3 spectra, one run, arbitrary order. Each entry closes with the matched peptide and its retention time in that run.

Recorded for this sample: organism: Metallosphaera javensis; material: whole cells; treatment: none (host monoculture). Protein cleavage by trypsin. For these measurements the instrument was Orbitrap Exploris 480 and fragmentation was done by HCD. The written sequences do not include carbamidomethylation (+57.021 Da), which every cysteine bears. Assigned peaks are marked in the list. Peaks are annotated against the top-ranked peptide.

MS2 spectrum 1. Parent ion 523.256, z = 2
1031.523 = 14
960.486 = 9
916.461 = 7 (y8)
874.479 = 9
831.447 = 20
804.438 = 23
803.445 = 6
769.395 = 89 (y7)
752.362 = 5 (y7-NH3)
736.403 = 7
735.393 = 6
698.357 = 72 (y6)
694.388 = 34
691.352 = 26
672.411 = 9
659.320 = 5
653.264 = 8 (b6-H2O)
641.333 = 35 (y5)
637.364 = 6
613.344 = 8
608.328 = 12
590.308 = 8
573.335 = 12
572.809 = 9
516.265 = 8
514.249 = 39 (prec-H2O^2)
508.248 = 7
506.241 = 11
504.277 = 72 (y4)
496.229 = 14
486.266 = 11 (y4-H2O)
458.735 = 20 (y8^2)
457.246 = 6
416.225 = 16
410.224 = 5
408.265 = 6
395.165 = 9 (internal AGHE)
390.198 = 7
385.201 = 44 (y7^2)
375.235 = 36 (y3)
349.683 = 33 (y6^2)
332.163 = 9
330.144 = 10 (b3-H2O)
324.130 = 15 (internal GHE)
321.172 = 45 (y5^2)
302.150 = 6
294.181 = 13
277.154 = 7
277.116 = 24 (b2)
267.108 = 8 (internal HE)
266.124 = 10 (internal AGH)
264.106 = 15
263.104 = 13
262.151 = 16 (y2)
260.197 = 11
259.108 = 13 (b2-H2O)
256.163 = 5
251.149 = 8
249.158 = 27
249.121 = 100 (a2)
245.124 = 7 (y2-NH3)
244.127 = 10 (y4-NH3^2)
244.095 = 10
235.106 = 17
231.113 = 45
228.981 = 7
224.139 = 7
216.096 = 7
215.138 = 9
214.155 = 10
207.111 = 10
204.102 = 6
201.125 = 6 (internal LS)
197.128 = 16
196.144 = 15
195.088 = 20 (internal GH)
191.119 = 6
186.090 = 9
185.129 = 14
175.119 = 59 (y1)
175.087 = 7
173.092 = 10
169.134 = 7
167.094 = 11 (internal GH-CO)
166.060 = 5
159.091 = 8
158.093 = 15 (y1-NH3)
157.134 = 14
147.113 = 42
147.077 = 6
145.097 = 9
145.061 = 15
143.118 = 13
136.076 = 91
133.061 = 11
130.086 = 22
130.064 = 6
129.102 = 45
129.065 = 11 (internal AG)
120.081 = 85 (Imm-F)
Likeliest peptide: EFAGHELSR, probability 99%
RT: 42.0 min

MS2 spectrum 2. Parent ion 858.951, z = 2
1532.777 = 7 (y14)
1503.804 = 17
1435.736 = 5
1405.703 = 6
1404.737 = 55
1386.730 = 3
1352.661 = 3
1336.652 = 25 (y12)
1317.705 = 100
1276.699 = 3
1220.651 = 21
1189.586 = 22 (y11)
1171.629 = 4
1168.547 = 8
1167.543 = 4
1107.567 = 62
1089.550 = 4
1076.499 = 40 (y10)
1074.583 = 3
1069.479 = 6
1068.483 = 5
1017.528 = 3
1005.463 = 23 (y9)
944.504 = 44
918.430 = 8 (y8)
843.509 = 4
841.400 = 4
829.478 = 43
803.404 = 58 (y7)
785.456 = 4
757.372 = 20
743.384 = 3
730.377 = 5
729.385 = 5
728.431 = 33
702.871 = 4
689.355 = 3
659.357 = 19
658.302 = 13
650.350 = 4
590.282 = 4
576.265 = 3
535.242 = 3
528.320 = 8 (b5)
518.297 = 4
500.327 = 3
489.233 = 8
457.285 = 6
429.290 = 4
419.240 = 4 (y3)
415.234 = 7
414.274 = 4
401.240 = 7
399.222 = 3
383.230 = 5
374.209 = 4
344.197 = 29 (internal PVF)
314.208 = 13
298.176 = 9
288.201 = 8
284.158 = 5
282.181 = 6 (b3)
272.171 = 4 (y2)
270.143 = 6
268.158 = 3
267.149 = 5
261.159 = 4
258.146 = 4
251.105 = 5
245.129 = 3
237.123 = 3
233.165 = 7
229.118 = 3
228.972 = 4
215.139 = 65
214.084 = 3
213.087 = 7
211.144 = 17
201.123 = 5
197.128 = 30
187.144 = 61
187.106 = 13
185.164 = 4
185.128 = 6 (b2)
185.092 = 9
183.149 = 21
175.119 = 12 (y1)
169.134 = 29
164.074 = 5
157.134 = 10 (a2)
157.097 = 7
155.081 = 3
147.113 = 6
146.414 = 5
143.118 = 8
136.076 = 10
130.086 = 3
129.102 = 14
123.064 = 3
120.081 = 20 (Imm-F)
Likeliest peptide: AIPVFIASDPTGEFPR, probability 99%
RT: 67.7 min

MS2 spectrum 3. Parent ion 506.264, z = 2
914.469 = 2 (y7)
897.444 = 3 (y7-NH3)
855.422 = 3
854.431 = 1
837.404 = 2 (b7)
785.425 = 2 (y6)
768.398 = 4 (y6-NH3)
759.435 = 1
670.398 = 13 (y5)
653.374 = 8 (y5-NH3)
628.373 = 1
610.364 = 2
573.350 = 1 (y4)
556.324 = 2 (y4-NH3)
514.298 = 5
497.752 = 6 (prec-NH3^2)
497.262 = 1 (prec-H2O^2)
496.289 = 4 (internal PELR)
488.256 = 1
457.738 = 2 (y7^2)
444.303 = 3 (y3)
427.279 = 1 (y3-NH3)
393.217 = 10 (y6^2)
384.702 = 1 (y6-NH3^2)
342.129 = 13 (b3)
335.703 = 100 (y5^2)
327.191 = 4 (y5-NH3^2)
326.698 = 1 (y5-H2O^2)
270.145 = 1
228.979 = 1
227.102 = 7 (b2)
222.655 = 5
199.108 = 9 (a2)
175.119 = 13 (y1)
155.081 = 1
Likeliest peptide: PEDPELRR, probability 99%
RT: 30.3 min